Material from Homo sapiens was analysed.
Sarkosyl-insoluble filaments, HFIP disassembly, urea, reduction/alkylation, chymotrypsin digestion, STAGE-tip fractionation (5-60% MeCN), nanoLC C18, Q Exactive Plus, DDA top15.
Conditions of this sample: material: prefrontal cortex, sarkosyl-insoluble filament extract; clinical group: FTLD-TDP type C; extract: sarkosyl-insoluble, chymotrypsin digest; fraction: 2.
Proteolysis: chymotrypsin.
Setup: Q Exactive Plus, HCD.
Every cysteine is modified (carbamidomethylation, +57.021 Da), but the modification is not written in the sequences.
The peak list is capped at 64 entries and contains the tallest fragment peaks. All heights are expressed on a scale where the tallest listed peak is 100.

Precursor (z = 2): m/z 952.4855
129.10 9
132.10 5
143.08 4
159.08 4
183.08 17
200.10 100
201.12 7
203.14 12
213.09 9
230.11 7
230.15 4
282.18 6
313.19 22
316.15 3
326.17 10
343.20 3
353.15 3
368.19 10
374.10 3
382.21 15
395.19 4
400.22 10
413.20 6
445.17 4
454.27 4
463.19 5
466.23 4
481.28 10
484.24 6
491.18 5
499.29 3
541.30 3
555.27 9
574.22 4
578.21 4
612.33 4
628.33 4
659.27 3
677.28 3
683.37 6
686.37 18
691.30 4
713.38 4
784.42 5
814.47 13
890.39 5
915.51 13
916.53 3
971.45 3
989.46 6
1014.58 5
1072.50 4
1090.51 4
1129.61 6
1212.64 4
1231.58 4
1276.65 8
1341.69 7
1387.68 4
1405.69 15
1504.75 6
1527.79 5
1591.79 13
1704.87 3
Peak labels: 132.10 = y_1, 143.08 = int(AA), 159.08 = int(SA), 183.08 = b_2-NH3, 200.10 = b_2, 201.12 = int(IS), 203.14 = y_2, 213.09 = int(PD), 230.11 = int(SAA), 230.15 = int(TK), 313.19 = b_3, 316.15 = int(SVE), 326.17 = int(PDL), 343.20 = y_4-H2O, 382.21 = b_4-H2O, 400.22 = b_4, 413.20 = int(PDLS), 454.27 = int(KPDL), 463.19 = int(SVEM(ox)), 481.28 = b_5-H2O, 484.24 = int(PDLSA), 491.18 = int(VEM(ox)D), 499.29 = b_5, 555.27 = int(PDLSAA), 628.33 = b_6, 686.37 = y_7, 814.47 = y_8, 890.39 = b_8, 915.51 = y_9, 971.45 = b_9-H2O, 989.46 = b_9, 1014.58 = y_10, 1072.50 = b_10-H2O, 1090.51 = b_10, 1129.61 = y_11, 1212.64 = y_12-CH4SO, 1276.65 = y_12, 1341.69 = y_13-CH4SO, 1387.68 = y_13-H2O, 1405.69 = y_13, 1504.75 = y_14, 1527.79 = y_15-CH4SO, 1591.79 = y_15, 1704.87 = y_16
Best candidate: AQISVEM(ox)DVTKPDLSAAL
Estimated probability: 0.99
Elemental formula: C81H138N20O30S
Monoisotopic mass: 1902.9608 Da
Precursor error: -2.3 ppm
Backbone bonds with an ion: 12 of 17
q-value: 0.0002
Protein: Neurofilament light polypeptide (NEFL, P07196)
Protein positions: 241-258
Species: Homo sapiens
Measured neutral mass: 1902.956 Da